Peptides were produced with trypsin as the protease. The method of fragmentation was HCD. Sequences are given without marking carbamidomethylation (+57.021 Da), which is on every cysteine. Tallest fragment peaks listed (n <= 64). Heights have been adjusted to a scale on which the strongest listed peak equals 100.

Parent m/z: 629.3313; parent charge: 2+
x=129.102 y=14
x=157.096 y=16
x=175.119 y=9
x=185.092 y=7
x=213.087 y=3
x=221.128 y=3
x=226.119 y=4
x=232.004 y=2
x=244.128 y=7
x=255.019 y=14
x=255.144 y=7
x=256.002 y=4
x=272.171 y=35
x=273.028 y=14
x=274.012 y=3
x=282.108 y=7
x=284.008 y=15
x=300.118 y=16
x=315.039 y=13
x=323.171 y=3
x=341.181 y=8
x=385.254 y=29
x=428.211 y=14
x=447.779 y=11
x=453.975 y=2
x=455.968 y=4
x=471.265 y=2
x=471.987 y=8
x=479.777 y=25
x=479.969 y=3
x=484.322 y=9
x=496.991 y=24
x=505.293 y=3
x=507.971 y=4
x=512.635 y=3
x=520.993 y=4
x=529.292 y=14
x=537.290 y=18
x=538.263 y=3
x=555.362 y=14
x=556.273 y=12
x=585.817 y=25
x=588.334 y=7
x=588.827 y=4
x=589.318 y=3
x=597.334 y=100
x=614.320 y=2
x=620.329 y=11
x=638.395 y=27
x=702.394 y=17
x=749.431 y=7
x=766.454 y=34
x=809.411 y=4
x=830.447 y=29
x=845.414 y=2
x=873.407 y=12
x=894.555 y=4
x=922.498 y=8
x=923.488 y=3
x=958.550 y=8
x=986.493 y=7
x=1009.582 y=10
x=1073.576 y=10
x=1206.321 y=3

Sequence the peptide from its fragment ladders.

Precursor (2+) at m/z 629.3313: neutral mass 1256.648 Da.

We read the y series from the C-terminus, starting from water plus a proton (19.018):
y1 175.119: +156.101 = R
y2 272.171: +97.052 = P
y3 385.254: +113.083 = L/I
y4 484.322: +99.068 = V
y5 555.362: +71.040 = A
y6 702.394: +147.032 = M(+15.99)
y7 830.447: +128.053 = Q
y8 958.550: +128.103 = K
y9 1073.576: +115.026 = D
Whole peptide (MH+) minus the last y ion: 184.08 = a gap that may be P + S (this step gives no order)

Reading from the N-terminal end, the b series starts at a proton (1.007):
b2 185.092: +184.085 = a gap that may be P + S (this step gives no order)
b3 300.118: +115.026 = D
b4 428.211: +128.093 = K
b5 556.273: +128.062 = Q
b ion 873.407: +317.134 = a gap that may be M + W (this step gives no order)
b ion 986.493: +113.086 = L/I
Spacing between the final b ion and MH+ minus water: 253.15 = a gap that may be P + R (this step gives no order)

So far the sequence reads {184.085}DKQM[Oxidation]AVLPR, with masses in place of the unread parts. L = Leu or Ile.

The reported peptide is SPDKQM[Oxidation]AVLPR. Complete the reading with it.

184.085: SP, 184.085 by calculation
The whole peptide comes to 1256.655 Da, against 1256.648 measured.

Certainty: very strong, 99%
Explained peaks:
m/z 175.12: y1 +R
m/z 272.17: y2 +P
m/z 385.25: y3 +L
m/z 484.32: y4 +V
m/z 555.36: y5 +A
m/z 702.39: y6 +M[Oxidation]
m/z 830.45: y7 +Q
m/z 958.55: y8 +K
m/z 479.78: y8++
m/z 1073.58: y9 +D
m/z 537.29: y9++
m/z 585.82: y10++ +P
m/z 185.09: b2 +SP
m/z 300.12: b3 +D
m/z 428.21: b4 +K
m/z 556.27: b5 +Q
m/z 873.41: b8 +M[Oxidation]AV
m/z 986.49: b9 +L
m/z 255.14: y2-NH3
m/z 638.40: y6-CH4SO
m/z 766.45: y7-CH4SO
m/z 447.78: y8-CH4SO++
m/z 471.27: y8-NH3++
m/z 1009.58: y9-CH4SO
m/z 505.29: y9-CH4SO++
m/z 282.11: b3-H2O
m/z 538.26: b5-H2O
m/z 809.41: b8-CH4SO
m/z 922.50: b9-CH4SO
m/z 157.10: a2
m/z 845.41: a8
m/z 597.33: p-CH4SO++
m/z 620.33: p-H2O++
m/z 213.09: PD internal
m/z 244.13: DK internal
m/z 341.18: PDK internal